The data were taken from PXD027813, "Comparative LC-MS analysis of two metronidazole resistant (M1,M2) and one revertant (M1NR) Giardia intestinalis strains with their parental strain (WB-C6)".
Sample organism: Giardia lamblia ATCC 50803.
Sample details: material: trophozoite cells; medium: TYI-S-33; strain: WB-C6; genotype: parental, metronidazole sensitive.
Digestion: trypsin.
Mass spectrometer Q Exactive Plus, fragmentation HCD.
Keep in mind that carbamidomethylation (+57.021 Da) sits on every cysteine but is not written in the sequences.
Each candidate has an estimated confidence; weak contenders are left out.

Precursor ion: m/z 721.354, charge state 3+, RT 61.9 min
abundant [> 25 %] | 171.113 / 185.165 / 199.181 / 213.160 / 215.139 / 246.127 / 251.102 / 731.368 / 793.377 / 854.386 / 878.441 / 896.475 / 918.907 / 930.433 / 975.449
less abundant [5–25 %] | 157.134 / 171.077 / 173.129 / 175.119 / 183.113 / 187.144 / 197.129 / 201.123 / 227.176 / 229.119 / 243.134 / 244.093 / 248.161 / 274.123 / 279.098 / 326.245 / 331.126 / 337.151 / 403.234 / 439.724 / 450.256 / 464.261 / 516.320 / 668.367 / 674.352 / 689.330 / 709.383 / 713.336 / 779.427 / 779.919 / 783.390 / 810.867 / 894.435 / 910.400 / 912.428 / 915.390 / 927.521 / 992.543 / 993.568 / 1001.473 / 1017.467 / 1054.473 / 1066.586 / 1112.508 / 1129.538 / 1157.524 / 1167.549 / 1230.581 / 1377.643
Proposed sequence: VLLESNEFTQAHPMDTTTK
Chance of being right: 0.99
Modified residues: none
Molecular formula: C93H148N24O33S
Bond coverage: 12 of 18
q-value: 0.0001
From protein: Uncharacterized protein (GL50803_0017362, A8BR20)
Species: Giardia intestinalis
Neutral mass: 2161.040 Da
Stretches of unproven order: V1-L2, N6-E7, P13-D15, T18-K19
Ions assigned: y2 +TK = 248.161, y4 +TT = 450.256, y7 +PMD = 793.377, y8 +H = 930.433, y9 +A = 1001.473, y10 +Q = 1129.538, y11 +T = 1230.581, y12 +F = 1377.643, y12++ = 689.330, y14++ +NE = 810.867, y15++ +S = 854.386, y16++ +E = 918.907, y17++ +L = 975.449, b2 +VL = 213.160, b3 +L = 326.245, y8-H2O = 912.428, y10-NH3 = 1112.508, y16-NH3++ = 910.400, a2 = 185.165, LL-CO internal = 199.181, LE-CO internal = 215.139, LL internal = 227.176, LE internal = 243.134, NE internal = 244.093, ESN internal = 331.126